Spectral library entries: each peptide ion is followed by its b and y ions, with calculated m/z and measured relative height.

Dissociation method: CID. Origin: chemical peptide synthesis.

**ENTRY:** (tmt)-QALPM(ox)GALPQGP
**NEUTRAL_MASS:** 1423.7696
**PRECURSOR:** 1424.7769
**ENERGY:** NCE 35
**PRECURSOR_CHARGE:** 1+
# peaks
398.203;1 (y4)
429.266;6 (b2)
542.350;31 (b3)
639.346;2 (y7)
786.381;3 (y8)
843.460;3 (b6)
883.434;25 (y9)
914.497;29 (b7)
996.518;2 (y10)
1027.581;100 (b8)
1067.555;1 (y11)
1252.692;20 (b10)
1309.714;16 (b11)
END

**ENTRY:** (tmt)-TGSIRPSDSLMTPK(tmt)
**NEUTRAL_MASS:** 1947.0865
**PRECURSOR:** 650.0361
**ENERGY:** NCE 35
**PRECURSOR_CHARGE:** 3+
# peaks
237.168;3 (y2 2+)
287.692;2 (y3 2+)
331.218;3 (b1)
372.732;13 (b5 2+)
376.276;14 (y1)
388.239;2 (b2)
464.774;3 (b7 2+)
473.328;68 (y2)
475.271;7 (b3)
522.288;100 (b8 2+)
565.804;11 (b9 2+)
574.376;13 (y3)
588.355;6 (b4)
602.826;1 (y9 2+)
622.346;7 (b10 2+)
680.876;1 (y10 2+)
687.866;12 (b11 2+)
705.417;12 (y4)
737.418;2 (y11 2+)
738.390;21 (b12 2+)
744.457;2 (b5)
780.935;2 (y12 2+)
786.916;2 (b13 2+)
809.445;12 (y13 2+)
818.501;5 (y5)
905.533;45 (y6)
1043.568;4 (b8)
1204.645;5 (y9)
1243.684;1 (b10)
1374.725;2 (b11)
1475.773;3 (b12)
END

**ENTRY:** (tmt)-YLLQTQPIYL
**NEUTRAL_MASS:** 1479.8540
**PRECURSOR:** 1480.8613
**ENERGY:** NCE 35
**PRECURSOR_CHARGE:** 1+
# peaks
505.302;2 (y4)
506.318;11 (b2)
619.402;14 (b3)
747.460;28 (b4)
848.508;23 (b5)
975.551;3 (y8)
976.567;100 (b6)
1073.619;6 (b7)
1186.703;42 (b8)
1349.767;56 (b9)
END

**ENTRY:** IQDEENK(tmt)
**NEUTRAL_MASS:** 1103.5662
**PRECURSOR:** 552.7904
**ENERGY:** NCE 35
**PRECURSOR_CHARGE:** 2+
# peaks
242.150;27 (b2)
357.177;9 (b3)
374.706;2 (y4 2+)
376.276;22 (y1)
432.219;1 (y5 2+)
486.219;20 (b4)
490.319;31 (y2)
496.248;20 (y6 2+)
615.262;13 (b5)
619.361;34 (y3)
729.305;6 (b6)
748.404;17 (y4)
863.431;100 (y5)
991.489;1 (y6)
END

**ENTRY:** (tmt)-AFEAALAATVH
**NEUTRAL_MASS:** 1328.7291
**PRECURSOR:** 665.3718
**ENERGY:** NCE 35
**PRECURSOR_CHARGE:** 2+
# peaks
249.637;1 (y5 2+)
255.145;21 (y2)
301.207;6 (b1)
356.193;18 (y3)
427.230;13 (y4)
448.276;7 (b2)
498.267;12 (y5)
515.272;6 (y10 2+)
577.318;15 (b3)
611.351;10 (y6)
648.355;35 (b4)
682.388;3 (y7)
719.393;94 (b5)
753.425;7 (y8)
832.477;100 (b6)
882.468;3 (y9)
903.514;66 (b7)
974.551;91 (b8)
1029.536;6 (y10)
1075.599;60 (b9)
1174.667;16 (b10)
END

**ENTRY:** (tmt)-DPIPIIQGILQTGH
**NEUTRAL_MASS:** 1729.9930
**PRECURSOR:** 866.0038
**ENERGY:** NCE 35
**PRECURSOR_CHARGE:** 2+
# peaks
314.146;8 (y3)
345.197;34 (b1)
442.204;12 (y4)
540.314;1 (y10 2+)
555.289;84 (y5)
588.840;6 (y11 2+)
645.382;3 (y12 2+)
652.387;3 (b4)
668.373;4 (y6)
693.909;1 (y13 2+)
725.394;20 (y7)
765.471;44 (b5)
878.555;34 (b6)
966.537;14 (y9)
1006.613;34 (b7)
1063.635;22 (b8)
1079.621;1 (y10)
1176.719;100 (b9)
1289.803;39 (b10)
1386.810;34 (y13)
1417.862;30 (b11)
1518.909;13 (b12)
1575.931;25 (b13)
END

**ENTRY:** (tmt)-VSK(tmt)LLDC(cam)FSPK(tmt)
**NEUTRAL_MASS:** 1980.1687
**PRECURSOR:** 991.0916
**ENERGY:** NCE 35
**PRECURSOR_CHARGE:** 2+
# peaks
329.239;3 (b1)
376.276;8 (y1)
416.271;1 (b2)
473.328;46 (y2)
557.865;7 (b6 2+)
560.361;10 (y3)
637.881;2 (b7 2+)
707.429;6 (y4)
711.415;2 (b8 2+)
754.931;4 (b9 2+)
773.529;12 (b3)
783.460;4 (y9 2+)
803.457;2 (b10 2+)
826.976;19 (y10 2+)
867.460;76 (y5)
886.613;15 (b4)
999.697;9 (b5)
1095.571;10 (y7)
1114.724;100 (b6)
1208.655;10 (y8)
1274.754;6 (b7)
1421.823;15 (b8)
1508.855;31 (b9)
1565.913;2 (y9)
1605.907;2 (b10)
1652.945;9 (y10)
END